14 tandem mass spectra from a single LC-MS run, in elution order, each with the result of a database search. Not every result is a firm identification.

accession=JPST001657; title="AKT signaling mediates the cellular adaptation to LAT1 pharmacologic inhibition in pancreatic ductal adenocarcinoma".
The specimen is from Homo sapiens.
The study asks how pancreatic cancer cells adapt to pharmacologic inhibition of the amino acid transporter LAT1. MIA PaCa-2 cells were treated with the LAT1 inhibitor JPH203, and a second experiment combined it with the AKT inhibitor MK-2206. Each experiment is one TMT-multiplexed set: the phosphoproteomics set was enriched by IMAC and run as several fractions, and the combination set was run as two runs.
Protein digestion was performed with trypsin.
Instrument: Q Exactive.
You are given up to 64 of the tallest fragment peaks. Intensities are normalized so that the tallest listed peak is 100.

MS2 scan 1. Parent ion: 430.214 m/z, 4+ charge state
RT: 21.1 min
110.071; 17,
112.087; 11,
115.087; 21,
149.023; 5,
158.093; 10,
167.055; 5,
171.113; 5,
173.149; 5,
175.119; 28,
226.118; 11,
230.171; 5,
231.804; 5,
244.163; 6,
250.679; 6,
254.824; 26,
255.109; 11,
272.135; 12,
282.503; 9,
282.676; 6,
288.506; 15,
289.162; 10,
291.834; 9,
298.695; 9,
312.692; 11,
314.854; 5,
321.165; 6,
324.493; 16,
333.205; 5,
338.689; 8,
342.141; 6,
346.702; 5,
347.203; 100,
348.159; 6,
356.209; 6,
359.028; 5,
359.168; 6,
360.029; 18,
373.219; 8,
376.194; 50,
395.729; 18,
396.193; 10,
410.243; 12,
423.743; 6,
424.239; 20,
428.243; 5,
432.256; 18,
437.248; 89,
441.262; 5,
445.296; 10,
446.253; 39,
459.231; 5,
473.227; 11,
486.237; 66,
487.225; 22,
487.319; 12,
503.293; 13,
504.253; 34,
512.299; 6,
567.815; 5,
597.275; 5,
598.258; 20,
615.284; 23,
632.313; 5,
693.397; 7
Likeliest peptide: (tmt)-TRHS(ph)PTPQQSNR, 98%
Calculated monoisotopic mass: 1716.8260 Da
Fragment matches:
- 110.071: H immonium
- 112.087: R-NH3 immonium
- 158.093: y1-NH3
- 175.119: y1
- 226.118: PQ internal
- 230.171: whole tag
- 244.163: b2(2+)
- 272.135: y2-NH3
- 289.162: y2
- 312.692: b3(2+)
- 347.203: b4-H3PO4(2+)
- 359.168: y3-NH3
- 376.194: y3
- 395.729: b5-H3PO4(2+)
- 396.193: b4(2+)
- 446.253: b6-H3PO4(2+)
- 486.237: y4-H2O
- 487.225: y4-NH3
- 487.319: b2
- 504.253: y4
- 615.284: y5-NH3
- 632.313: y5
- 693.397: b4-H3PO4

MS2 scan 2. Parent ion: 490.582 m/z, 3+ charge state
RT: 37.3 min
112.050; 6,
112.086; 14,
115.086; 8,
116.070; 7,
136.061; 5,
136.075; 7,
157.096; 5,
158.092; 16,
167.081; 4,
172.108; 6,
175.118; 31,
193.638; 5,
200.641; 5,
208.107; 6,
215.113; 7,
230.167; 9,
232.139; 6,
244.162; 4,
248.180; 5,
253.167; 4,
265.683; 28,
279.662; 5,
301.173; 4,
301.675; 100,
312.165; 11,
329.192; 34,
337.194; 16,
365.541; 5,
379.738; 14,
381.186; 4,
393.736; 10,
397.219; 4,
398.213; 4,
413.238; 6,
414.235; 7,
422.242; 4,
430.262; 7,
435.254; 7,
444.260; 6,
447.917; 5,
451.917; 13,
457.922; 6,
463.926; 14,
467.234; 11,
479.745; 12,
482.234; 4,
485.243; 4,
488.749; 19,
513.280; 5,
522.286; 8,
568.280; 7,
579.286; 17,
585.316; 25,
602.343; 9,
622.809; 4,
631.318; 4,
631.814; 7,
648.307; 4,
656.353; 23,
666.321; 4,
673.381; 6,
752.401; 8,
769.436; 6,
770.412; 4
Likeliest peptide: (tmt)-RTDALTSS(ph)PGR, 90%; or (tmt)-RTDALTS(ph)SPGR, 10%
The doubt is over which residue is modified.
Calculated monoisotopic mass: 1468.7238 Da
Fragment matches (best match):
- 112.086: R-NH3 immonium
- 158.092: y1-NH3
- 175.118: y1
- 193.638: b1(2+)
- 215.113: y2-NH3
- 232.139: y2
- 244.162: b2(2+)
- 301.675: b3(2+)
- 312.165: y3-NH3
- 329.192: y3
- 337.194: b4(2+)
- 393.736: b5(2+)
- 398.213: y4-H3PO4
- 435.254: b6-H2O(2+)
- 444.260: b6(2+)
- 457.922: prec-H3PO4(3+)
- 485.243: y5-H3PO4
- 522.286: b8-H3PO4(2+)
- 585.316: b3-NH3
- 602.343: b3
- 648.307: b10(2+)
- 656.353: b4-NH3
- 673.381: b4
- 769.436: b5-NH3
- 770.412: y8-H3PO4

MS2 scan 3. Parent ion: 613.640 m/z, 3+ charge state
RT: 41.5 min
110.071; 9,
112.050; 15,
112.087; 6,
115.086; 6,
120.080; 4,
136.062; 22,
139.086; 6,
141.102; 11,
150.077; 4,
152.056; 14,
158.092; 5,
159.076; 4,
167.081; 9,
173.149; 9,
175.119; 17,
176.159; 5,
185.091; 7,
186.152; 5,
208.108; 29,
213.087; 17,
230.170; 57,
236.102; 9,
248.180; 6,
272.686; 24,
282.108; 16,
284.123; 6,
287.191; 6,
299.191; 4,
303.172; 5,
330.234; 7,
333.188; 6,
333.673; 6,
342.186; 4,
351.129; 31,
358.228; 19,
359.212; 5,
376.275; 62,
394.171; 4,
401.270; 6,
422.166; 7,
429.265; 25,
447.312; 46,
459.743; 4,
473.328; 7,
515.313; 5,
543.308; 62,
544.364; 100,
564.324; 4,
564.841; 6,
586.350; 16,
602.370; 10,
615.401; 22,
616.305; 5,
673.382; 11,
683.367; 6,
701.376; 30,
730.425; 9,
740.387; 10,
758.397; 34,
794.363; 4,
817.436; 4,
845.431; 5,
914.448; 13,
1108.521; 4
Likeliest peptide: (tmt)-GAANASGSS(ph)PDAPAK(tmt), 98%
Calculated monoisotopic mass: 1837.8977 Da
Fragment matches:
- 159.076: AS internal
- 185.091: PD-CO internal
- 213.087: PD internal
- 230.170: whole tag
- 272.686: y3(2+)
- 284.123: PDA internal
- 287.191: b1
- 330.234: a2
- 358.228: b2
- 376.275: y1
- 401.270: a3
- 429.265: b3
- 447.312: y2
- 515.313: a4
- 543.308: b4
- 544.364: y3
- 615.401: y4
- 673.382: a6
- 683.367: b6-H2O
- 701.376: b6
- 730.425: y5
- 740.387: b7-H2O
- 758.397: b7
- 817.436: a8
- 845.431: b8
- 914.448: b9-H3PO4

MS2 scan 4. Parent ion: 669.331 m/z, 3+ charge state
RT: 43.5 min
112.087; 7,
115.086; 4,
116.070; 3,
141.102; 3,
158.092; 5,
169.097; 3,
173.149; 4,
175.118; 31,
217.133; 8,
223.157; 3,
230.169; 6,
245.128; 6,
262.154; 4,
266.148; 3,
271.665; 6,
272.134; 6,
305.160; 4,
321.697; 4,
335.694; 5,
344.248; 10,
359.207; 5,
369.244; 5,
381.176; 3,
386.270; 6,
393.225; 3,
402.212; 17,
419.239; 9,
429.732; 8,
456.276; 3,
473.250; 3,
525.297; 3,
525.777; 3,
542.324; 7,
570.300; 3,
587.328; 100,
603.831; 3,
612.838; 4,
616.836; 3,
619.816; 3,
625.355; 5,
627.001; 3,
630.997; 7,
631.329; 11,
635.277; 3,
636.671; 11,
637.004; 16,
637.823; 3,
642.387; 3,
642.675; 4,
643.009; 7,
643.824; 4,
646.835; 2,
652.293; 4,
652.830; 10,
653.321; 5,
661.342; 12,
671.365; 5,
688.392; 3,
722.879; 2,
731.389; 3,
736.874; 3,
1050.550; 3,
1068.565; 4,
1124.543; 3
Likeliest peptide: (tmt)-RSS(ph)QPPADRDPAPFR, 85%; or (tmt)-RS(ph)SQPPADRDPAPFR, 15%
The doubt is over which residue is modified.
Calculated monoisotopic mass: 2004.9734 Da
Fragment matches (best match):
- 112.087: R-NH3 immonium
- 141.102: PA-CO internal
- 158.092: y1-NH3
- 169.097: PA internal
- 175.118: y1
- 217.133: PF-CO internal
- 230.169: whole tag
- 245.128: PF internal
- 266.148: PPA internal
- 271.665: b3-H3PO4(2+)
- 272.134: DR internal
- 305.160: y2-NH3
- 335.694: b4-H3PO4(2+)
- 381.176: PPAD internal
- 386.270: b1
- 402.212: y3-NH3
- 419.239: y3
- 429.732: y7(2+)
- 456.276: b2-NH3
- 473.250: y4-NH3
- 525.777: b8-H3PO4(2+)
- 542.324: b3-H3PO4
- 570.300: y5-NH3
- 587.328: y5
- 603.831: b9-H3PO4(2+)
- 619.816: y11(2+)
- 636.671: prec-H3PO4(3+)
- 637.004: prec-H3PO4(3+) 13C
- 661.342: b10-H3PO4(2+)
- 1050.550: b8-H3PO4
- 1124.543: y10-NH3

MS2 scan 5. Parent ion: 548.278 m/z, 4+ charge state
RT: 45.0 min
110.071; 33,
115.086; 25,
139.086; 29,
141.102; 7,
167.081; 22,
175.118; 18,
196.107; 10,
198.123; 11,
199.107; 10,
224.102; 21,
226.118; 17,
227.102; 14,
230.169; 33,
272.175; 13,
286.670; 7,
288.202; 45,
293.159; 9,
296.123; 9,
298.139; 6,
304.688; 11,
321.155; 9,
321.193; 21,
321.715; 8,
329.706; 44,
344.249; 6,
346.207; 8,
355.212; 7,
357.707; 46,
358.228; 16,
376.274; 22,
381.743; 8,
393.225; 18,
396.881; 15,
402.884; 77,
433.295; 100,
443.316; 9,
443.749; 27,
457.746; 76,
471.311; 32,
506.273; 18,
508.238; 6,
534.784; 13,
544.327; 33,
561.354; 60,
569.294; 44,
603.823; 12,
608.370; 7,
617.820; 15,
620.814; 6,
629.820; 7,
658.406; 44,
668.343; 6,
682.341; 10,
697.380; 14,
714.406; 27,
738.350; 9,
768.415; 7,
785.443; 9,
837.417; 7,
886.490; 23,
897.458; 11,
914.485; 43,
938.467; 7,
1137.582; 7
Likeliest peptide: (tmt)-RVNDAEPGS(ph)PEAPQGK(tmt), 99%
Calculated monoisotopic mass: 2189.0884 Da
Fragment matches:
- 198.123: PQ-CO internal
- 199.107: EP-CO internal
- 226.118: PQ internal
- 227.102: EP internal
- 230.169: whole tag
- 298.139: AEP internal
- 321.193: y4-NH3(2+)
- 329.706: y4(2+)
- 357.707: b4(2+)
- 376.274: y1
- 393.225: b5(2+)
- 433.295: y2
- 457.746: b6(2+)
- 506.273: b7(2+)
- 534.784: b8(2+)
- 544.327: y3-NH3
- 561.354: y3
- 569.294: b9-H3PO4(2+)
- 617.820: b10-H3PO4(2+)
- 658.406: y4
- 682.341: b11-H3PO4(2+)
- 697.380: b4-NH3
- 714.406: b4
- 768.415: b5-NH3
- 785.443: b5
- 886.490: a6
- 897.458: b6-NH3
- 914.485: b6
- 1137.582: b9-H3PO4

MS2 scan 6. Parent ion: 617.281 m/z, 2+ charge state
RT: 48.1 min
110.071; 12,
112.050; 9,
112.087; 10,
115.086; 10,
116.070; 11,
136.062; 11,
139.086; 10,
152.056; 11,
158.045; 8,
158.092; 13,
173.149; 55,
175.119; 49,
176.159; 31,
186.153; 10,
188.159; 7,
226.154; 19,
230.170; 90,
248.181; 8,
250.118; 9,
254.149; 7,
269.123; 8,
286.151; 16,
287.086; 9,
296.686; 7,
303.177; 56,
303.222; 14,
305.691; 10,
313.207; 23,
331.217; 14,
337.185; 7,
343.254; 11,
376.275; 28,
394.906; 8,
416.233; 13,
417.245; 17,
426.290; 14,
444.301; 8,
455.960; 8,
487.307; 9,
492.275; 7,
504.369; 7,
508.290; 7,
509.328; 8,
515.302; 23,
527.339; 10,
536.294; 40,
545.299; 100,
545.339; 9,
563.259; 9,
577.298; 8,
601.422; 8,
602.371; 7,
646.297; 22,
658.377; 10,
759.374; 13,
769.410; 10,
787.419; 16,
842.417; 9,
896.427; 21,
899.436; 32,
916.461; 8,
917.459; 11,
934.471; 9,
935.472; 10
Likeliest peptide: (tmt)-T(ph)LM(ox)MEQR, 85%; or (tmt)-T(ph)LMM(ox)EQR, 5%
The doubt is over which residue is modified.
Calculated monoisotopic mass: 1232.5497 Da
Fragment matches (best match):
- 112.087: R-NH3 immonium
- 158.092: y1-NH3
- 175.119: y1
- 230.170: whole tag
- 286.151: y2-NH3
- 303.177: y2
- 426.290: b2-H3PO4
- 563.259: y4
- 646.297: y5-CH4SO

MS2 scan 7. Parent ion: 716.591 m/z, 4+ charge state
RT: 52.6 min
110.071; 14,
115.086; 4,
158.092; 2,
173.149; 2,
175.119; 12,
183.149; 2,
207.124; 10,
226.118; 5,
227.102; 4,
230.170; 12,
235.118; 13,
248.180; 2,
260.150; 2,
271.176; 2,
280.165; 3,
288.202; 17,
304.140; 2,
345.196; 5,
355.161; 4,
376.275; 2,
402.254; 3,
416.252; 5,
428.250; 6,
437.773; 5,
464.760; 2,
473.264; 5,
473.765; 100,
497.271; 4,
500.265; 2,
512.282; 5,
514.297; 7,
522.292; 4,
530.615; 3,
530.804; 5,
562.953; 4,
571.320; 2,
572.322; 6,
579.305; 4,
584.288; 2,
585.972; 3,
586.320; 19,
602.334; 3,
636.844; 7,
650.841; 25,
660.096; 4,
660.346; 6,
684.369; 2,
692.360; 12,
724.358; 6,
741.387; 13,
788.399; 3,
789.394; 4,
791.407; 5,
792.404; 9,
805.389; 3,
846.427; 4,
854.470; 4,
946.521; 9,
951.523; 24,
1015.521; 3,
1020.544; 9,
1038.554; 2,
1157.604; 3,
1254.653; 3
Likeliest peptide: (tmt)-DK(tmt)EDPQEM(ox)PHS(ph)PLGSM(ox)PEIR, 99%
Calculated monoisotopic mass: 2862.3335 Da
Fragment matches:
- 110.071: H immonium
- 158.092: y1-NH3
- 175.119: y1
- 207.124: PH-CO internal
- 226.118: PQ internal
- 227.102: PE internal
- 230.170: whole tag
- 235.118: PH internal
- 271.176: y2-NH3
- 288.202: y2
- 345.196: b1
- 355.161: PQE internal
- 416.252: b3(2+)
- 464.760: b4-H2O(2+)
- 473.765: b4(2+)
- 497.271: y4-NH3
- 514.297: y4
- 522.292: b5(2+)
- 586.320: b6(2+)
- 602.334: K(tmt)ED internal
- 650.841: b7(2+)
- 684.369: y6-CH4SO
- 724.358: b8(2+)
- 741.387: y7-CH4SO
- 805.389: y7
- 854.470: y8-CH4SO
- 946.521: b4
- 951.523: y9-CH4SO
- 1015.521: y9

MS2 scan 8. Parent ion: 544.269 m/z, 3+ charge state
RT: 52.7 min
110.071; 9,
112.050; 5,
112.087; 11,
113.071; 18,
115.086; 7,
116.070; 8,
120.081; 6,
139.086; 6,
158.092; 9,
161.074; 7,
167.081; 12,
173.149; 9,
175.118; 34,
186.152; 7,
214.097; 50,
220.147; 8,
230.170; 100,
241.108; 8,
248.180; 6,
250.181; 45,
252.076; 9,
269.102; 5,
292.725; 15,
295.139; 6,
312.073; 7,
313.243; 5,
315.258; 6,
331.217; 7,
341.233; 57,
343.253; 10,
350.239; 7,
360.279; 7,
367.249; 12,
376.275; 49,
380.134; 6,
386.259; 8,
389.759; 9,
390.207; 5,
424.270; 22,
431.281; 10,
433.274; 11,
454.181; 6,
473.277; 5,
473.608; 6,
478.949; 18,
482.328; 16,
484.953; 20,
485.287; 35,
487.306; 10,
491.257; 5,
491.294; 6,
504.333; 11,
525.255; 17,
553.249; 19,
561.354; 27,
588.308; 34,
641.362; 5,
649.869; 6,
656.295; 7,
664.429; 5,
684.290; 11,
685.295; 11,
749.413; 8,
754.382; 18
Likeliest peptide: (tmt)-LRLS(ph)PS(ph)PTSQR, 98%
Calculated monoisotopic mass: 1629.7844 Da
Fragment matches:
- 112.087: R-NH3 immonium
- 158.092: y1-NH3
- 175.118: y1
- 230.170: whole tag
- 250.181: b2(2+)
- 315.258: a1
- 341.233: b4-H3PO4(2+)
- 343.253: b1
- 389.759: b5-H3PO4(2+)
- 390.207: y3
- 482.328: b2-NH3
- 491.257: y4
- 588.308: y5
- 656.295: b9-NH3(2+)
- 754.382: y7-H3PO4

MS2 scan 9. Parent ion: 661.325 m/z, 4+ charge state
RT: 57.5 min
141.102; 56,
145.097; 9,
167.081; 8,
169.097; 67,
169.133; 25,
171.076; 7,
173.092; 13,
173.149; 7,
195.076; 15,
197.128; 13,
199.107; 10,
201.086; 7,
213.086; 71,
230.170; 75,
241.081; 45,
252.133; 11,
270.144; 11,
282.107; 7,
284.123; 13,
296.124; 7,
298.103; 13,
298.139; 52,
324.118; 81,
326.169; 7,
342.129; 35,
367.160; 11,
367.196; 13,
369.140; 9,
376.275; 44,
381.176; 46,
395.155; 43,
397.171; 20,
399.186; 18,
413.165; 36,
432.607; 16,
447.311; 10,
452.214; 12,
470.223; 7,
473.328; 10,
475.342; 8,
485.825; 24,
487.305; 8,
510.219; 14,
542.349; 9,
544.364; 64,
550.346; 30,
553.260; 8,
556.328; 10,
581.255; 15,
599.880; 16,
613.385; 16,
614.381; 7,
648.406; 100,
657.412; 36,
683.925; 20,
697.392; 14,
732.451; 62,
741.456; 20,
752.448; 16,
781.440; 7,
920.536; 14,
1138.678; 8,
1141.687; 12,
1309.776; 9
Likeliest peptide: (ac)-S(ph)ETAPAETATPAPVEK(tmt)S(ph)PAK(tmt), 60%; or (ac)-SET(ph)APAETATPAPVEK(tmt)S(ph)PAK(tmt), 30%; or (ac)-SETAPAETAT(ph)PAPVEK(tmt)S(ph)PAK(tmt), 5%
The doubt is over which residue is modified.
Fragment matches (best match):
- 230.170: whole tag
- 241.081: b2-H3PO4
- 252.133: TAP-H2O internal
- 270.144: TAP internal
- 298.139: PAE internal
- 326.169: PVE internal
- 342.129: b3-H3PO4
- 367.196: TPAP internal
- 376.275: y1
- 399.186: ETAP internal
- 413.165: b4-H3PO4
- 447.311: y2
- 470.223: PAETA internal
- 485.825: y5-H3PO4(2+)
- 510.219: b5-H3PO4
- 544.364: y3
- 550.346: y6-H3PO4(2+)
- 581.255: b6-H3PO4
- 599.880: y7-H3PO4(2+)
- 613.385: y4-H3PO4
- 648.406: y8-H3PO4(2+)
- 683.925: y9-H3PO4(2+)
- 697.392: y8(2+)
- 732.451: y10-H3PO4(2+)
- 781.440: y10(2+)

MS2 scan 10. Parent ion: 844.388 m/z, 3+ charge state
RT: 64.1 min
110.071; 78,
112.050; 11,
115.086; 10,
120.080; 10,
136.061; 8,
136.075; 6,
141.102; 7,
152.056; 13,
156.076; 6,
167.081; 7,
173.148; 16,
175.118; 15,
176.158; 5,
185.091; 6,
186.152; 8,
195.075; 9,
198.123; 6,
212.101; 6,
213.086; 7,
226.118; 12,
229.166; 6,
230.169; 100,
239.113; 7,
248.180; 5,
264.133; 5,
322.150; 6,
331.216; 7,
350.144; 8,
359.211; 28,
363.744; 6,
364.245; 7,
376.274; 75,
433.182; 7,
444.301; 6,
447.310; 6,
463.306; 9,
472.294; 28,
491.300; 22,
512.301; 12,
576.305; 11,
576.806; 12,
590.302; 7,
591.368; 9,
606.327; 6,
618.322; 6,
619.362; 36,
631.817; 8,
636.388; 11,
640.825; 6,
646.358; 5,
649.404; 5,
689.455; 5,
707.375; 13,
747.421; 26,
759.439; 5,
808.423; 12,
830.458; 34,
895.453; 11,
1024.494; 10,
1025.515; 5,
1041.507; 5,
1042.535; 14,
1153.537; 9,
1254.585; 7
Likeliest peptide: (tmt)-ELFQT(ph)PDHTEESTTDDK(tmt), 99%
Calculated monoisotopic mass: 2530.1518 Da
Fragment matches:
- 110.071: H immonium
- 120.080: F immonium
- 185.091: PD-CO internal
- 213.086: PD internal
- 230.169: whole tag
- 239.113: HT internal
- 331.216: a1
- 350.144: PDH internal
- 359.211: b1
- 376.274: y1
- 444.301: a2
- 472.294: b2
- 491.300: y2
- 590.302: b8-H3PO4(2+)
- 591.368: a3
- 606.327: y3
- 619.362: b3
- 640.825: b9-H3PO4(2+)
- 707.375: y4
- 747.421: b4
- 808.423: y5
- 830.458: b5-H3PO4
- 895.453: y6
- 1024.494: y7
- 1042.535: b7-H3PO4
- 1153.537: y8
- 1254.585: y9

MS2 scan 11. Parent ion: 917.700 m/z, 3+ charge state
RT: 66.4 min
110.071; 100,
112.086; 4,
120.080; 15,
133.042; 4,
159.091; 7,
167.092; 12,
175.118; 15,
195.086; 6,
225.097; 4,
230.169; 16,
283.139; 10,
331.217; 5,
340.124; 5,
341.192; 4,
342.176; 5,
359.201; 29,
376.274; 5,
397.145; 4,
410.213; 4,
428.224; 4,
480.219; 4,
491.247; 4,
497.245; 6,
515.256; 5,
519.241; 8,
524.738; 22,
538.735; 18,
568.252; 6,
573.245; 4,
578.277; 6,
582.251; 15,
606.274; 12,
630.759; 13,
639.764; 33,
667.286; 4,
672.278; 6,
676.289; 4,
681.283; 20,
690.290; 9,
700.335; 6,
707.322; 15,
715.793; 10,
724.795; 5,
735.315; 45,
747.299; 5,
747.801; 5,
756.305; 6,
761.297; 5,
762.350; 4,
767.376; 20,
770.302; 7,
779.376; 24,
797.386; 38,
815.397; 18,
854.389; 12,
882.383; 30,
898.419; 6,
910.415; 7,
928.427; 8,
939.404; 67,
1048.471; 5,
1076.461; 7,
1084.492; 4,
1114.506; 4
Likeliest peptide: (tmt)-EC(cam)SEFGHSDTC(cam)WMPGQSS(ph)PSR, 95%
Calculated monoisotopic mass: 2750.0763 Da
Fragment matches:
- 110.071: H immonium
- 112.086: R-NH3 immonium
- 120.080: F immonium
- 133.042: C(cam) immonium
- 159.091: W immonium
- 167.092: GH-CO internal
- 175.118: y1
- 195.086: GH internal
- 225.097: HS internal
- 230.169: whole tag
- 283.139: PGQ internal
- 331.217: a1
- 340.124: HSD internal
- 341.192: y3-H2O
- 342.176: y3-NH3
- 359.201: y3
- 397.145: GHSD internal
- 428.224: y4-H3PO4
- 491.247: a2
- 515.256: y5-H3PO4
- 519.241: b2
- 538.735: b7(2+)
- 573.245: b8-H2O(2+)
- 578.277: a3
- 582.251: b8(2+)
- 606.274: b3
- 630.759: b9-H2O(2+)
- 639.764: b9(2+)
- 681.283: b10-H2O(2+)
- 690.290: b10(2+)
- 700.335: y7-H3PO4
- 707.322: a4
- 735.315: b4
- 761.297: b11-H2O(2+)
- 770.302: b11(2+)
- 797.386: y8-H3PO4
- 854.389: a5
- 882.383: b5
- 928.427: y9-H3PO4
- 939.404: b6
- 1048.471: a7
- 1076.461: b7
- 1114.506: y10-H3PO4

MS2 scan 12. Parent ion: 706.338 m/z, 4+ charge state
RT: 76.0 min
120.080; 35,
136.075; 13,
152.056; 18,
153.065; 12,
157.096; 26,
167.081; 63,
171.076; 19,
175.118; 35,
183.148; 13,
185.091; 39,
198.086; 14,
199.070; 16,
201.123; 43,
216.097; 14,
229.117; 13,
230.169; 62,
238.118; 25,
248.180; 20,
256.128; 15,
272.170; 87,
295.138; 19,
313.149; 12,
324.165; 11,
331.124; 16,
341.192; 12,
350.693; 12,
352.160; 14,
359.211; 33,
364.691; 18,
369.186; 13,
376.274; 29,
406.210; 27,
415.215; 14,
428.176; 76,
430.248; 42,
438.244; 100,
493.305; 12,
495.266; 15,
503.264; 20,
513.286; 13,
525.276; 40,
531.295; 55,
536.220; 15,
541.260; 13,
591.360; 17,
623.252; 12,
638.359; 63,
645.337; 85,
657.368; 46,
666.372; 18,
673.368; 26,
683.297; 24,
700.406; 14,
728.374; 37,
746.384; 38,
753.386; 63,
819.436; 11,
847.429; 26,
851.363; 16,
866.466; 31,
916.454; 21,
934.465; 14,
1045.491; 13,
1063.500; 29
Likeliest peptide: (tmt)-EATNTTSEPSAPSQDLLDLSPS(ph)PR, 99%
Calculated monoisotopic mass: 2821.3222 Da
Fragment matches:
- 157.096: PS-CO internal
- 167.081: PS-H2O internal
- 175.118: y1
- 185.091: PS internal
- 198.086: TN-H2O internal
- 201.123: LS internal
- 216.097: TN internal
- 229.117: DL internal
- 230.169: whole tag
- 238.118: PSA-H2O internal
- 256.128: PSA internal
- 272.170: y2
- 295.138: PSQ-H2O internal
- 313.149: PSQ internal
- 331.124: SQD internal
- 341.192: y3-H3PO4
- 359.211: b1
- 428.176: PSQD internal
- 430.248: b2
- 438.244: y4-H3PO4
- 513.286: b3-H2O
- 525.276: y5-H3PO4
- 531.295: b3
- 536.220: y4
- 541.260: PSQDL internal
- 623.252: y5
- 638.359: y6-H3PO4
- 645.337: b4
- 728.374: b5-H2O
- 746.384: b5
- 753.386: y7-H3PO4
- 819.436: a6
- 847.429: b6
- 851.363: y7
- 866.466: y8-H3PO4
- 916.454: b7-H2O
- 934.465: b7
- 1045.491: b8-H2O
- 1063.500: b8

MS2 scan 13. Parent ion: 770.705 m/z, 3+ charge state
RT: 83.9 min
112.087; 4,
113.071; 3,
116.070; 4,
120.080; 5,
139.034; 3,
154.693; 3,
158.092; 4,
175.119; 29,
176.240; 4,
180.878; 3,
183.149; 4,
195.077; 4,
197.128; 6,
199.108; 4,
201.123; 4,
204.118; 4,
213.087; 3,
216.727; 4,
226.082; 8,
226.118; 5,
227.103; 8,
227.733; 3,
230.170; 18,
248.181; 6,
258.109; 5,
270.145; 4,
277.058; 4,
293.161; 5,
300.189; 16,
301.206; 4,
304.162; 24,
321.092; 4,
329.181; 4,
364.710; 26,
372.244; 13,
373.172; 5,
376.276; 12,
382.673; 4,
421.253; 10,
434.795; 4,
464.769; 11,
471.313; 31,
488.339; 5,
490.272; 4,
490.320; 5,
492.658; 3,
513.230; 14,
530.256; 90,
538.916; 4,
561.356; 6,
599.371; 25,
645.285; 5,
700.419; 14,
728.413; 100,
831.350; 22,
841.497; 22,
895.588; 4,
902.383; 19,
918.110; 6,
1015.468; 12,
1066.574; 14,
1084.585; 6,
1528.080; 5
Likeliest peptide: (tmt)-AAVQELSS(ph)SILAGEDPEER, 50%; or (tmt)-AAVQELSSS(ph)ILAGEDPEER, 45%
The doubt is over which residue is modified.
Fragment matches (best match):
- 112.087: R-NH3 immonium
- 158.092: y1-NH3
- 175.119: y1
- 199.108: PE-CO internal
- 201.123: LS internal
- 213.087: DP internal
- 227.103: PE internal
- 230.170: whole tag
- 258.109: QE internal
- 301.206: b1
- 304.162: y2
- 372.244: b2
- 471.313: b3
- 513.230: y4-NH3
- 530.256: y4
- 599.371: b4
- 645.285: y5
- 700.419: a5
- 728.413: b5
- 831.350: y7
- 841.497: b6
- 902.383: y8
- 1015.468: y9
- 1084.585: b9-H3PO4

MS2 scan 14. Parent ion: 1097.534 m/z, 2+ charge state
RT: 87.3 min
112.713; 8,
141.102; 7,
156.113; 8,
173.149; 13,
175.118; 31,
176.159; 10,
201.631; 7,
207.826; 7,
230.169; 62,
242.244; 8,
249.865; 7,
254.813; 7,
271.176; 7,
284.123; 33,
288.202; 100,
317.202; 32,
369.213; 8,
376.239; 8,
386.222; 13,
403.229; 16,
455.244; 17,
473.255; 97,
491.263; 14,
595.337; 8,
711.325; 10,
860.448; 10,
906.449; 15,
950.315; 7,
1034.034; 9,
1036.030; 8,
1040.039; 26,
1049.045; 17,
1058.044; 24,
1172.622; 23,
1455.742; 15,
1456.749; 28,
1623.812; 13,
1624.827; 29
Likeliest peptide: (tmt)-SSS(ph)PAPADIAQTVQEDLR, 70%; or (tmt)-SS(ph)SPAPADIAQTVQEDLR, 15%
The doubt is over which residue is modified.
Fragment matches (best match):
- 175.118: y1
- 230.169: whole tag
- 271.176: y2-NH3
- 284.123: PAD internal
- 288.202: y2
- 317.202: b1
- 376.239: a2
- 386.222: b2-H2O
- 403.229: y3
- 473.255: b3-H3PO4
- 860.448: y7
- 1172.622: y10
- 1455.742: y13